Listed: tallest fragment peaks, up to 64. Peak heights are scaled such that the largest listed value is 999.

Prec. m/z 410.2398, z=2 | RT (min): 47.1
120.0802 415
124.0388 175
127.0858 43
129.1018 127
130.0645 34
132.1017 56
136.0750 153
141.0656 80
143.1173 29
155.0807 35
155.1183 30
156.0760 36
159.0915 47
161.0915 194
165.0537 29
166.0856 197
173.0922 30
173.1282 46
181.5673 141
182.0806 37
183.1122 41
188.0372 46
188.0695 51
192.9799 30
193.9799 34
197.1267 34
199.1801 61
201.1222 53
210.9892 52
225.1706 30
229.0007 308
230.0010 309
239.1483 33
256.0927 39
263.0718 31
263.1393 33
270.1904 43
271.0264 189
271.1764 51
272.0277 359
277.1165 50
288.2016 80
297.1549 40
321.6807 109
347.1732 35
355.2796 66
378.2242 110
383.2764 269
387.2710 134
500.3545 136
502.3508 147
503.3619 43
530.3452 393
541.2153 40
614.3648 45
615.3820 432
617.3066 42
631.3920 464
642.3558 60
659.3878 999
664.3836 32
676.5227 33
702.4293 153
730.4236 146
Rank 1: RIIFEAA
Certainty: 85%
Other contenders: FRILEAA (10%)
PTMs: none | Chemical formula: C38H62N10O10 | Calculated monoisotopic mass: 818.4650 Da | Precursor error: +0.0 ppm | Share of listed intensity explained: 44% | Bond coverage: 5 of 6 | From protein: Gap junction beta-6 protein (GJB6, O95452) | Observed mass: 818.465 Da | Specificity: one end was not made by the enzyme
Fragment assignments, assuming the first: 120.08 (Imm-F), 161.09 (y2+), 270.19 (b2+), 321.68 (b5-NH3++), 355.28 (a3+), 383.28 (b3+), 502.35 (a4+), 530.35 (b4+), 631.39 (a5+), 642.36 (b5-NH3+), 659.39 (b5+), 702.43 (a6+), 730.42 (b6+)

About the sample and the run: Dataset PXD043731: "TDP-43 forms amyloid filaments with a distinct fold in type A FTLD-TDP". Source species: Homo sapiens. Enzymatic digestion was performed using chymotrypsin. Tandem mass spectra were obtained on Orbitrap Eclipse by means of HCD fragmentation.